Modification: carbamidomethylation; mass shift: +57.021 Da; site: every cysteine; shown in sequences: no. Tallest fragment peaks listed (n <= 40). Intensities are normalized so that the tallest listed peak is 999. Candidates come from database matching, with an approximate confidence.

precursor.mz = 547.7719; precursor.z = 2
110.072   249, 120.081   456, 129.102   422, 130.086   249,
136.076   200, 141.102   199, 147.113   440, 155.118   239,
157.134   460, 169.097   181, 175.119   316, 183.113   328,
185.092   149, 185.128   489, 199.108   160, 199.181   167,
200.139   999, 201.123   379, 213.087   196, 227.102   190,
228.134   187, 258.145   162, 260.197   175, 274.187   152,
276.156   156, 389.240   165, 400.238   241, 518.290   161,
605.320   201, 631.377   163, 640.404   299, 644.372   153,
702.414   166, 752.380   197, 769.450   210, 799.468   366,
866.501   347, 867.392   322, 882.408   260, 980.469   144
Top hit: NLDFSELEK 0.99
Mods: none | Formula: C48H75N11O18 | Monoisotopic mass: 1093.5292 Da | Explained intensity: 34% | Bonds covered: 6 of 8 | Protein's organism: Spodoptera frugiperda | Neutral mass: 1093.529 Da | Order not fixed by the main ion series: N1-L2, S5-E6
Peak labels:
120.081 immonium F
129.102 y1-H2O
130.086 y1-NH3
147.113 y1
200.139 a2
228.134 b2
258.145 y2-H2O
276.156 y2
389.240 y3
605.320 y5
752.380 y6

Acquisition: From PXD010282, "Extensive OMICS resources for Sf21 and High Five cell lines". The study's record names Spodoptera frugiperda and Trichoplusia ni. The sample: strain: Sf21; material: cells; extract: tryptic peptides, high pH reversed-phase prefractionated; method: MaxQuant Andromeda peak list, HCD FTMS. The proteins were cleaved with trypsin. Fragment peaks have been charge-reduced to 1+ wherever their charge could be determined.